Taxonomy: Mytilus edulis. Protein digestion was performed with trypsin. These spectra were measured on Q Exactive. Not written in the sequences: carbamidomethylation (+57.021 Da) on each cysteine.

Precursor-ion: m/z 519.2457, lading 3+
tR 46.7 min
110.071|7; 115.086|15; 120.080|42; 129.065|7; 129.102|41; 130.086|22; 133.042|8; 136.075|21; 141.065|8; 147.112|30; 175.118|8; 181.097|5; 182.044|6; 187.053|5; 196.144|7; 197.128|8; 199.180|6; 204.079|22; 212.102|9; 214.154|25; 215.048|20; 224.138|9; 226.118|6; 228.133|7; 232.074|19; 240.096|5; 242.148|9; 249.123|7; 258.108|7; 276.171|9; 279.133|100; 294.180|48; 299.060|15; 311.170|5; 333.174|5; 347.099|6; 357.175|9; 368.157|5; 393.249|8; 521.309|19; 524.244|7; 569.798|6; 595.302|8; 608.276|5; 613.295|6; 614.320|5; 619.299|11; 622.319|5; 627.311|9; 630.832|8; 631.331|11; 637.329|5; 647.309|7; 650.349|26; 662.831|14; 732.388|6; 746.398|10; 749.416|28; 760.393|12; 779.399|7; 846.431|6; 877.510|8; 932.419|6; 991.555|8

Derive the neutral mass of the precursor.
By the relation M = (m/z − 1.00728) × 3, M is 1554.715 Da.

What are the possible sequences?
ACADM[Oxidation]NKVEGAVFK [99%]

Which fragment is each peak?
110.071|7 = ?; 115.086|15 = ?; 120.080|42 = F immonium; 129.065|7 = ?; 129.102|41 = y1-H2O; 130.086|22 = y1-NH3; 133.042|8 = C(cam) immonium; 136.075|21 = ?; 141.065|8 = ?; 147.112|30 = y1; 175.118|8 = ?; 181.097|5 = ?; 182.044|6 = ?; 187.053|5 = ?; 196.144|7 = ?; 197.128|8 = y3++; 199.180|6 = ?; 204.079|22 = a2; 212.102|9 = ?; 214.154|25 = ?; 215.048|20 = ?; 224.138|9 = ?; 226.118|6 = ?; 228.133|7 = GAV internal; 232.074|19 = b2; 240.096|5 = EGA-H2O internal; 242.148|9 = ?; 249.123|7 = ?; 258.108|7 = EGA internal; 276.171|9 = y2-H2O; 279.133|100 = ?; 294.180|48 = y2; 299.060|15 = ?; 311.170|5 = ?; 333.174|5 = ?; 347.099|6 = CAD internal; 357.175|9 = VEGA internal; 368.157|5 = ?; 393.249|8 = y3; 521.309|19 = y5; 524.244|7 = ?; 569.798|6 = y10++; 595.302|8 = ?; 608.276|5 = ?; 613.295|6 = ?; 614.320|5 = ?; 619.299|11 = ?; 622.319|5 = ?; 627.311|9 = y11++; 630.832|8 = y12-CH4SO++; 631.331|11 = y12-CH4SO++ iso1; 637.329|5 = ?; 647.309|7 = ?; 650.349|26 = y6; 662.831|14 = y12++; 732.388|6 = y7-NH3; 746.398|10 = ?; 749.416|28 = y7; 760.393|12 = ?; 779.399|7 = ?; 846.431|6 = ?; 877.510|8 = y8; 932.419|6 = ?; 991.555|8 = y9

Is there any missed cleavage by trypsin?
Number missed: 1, directly after K7.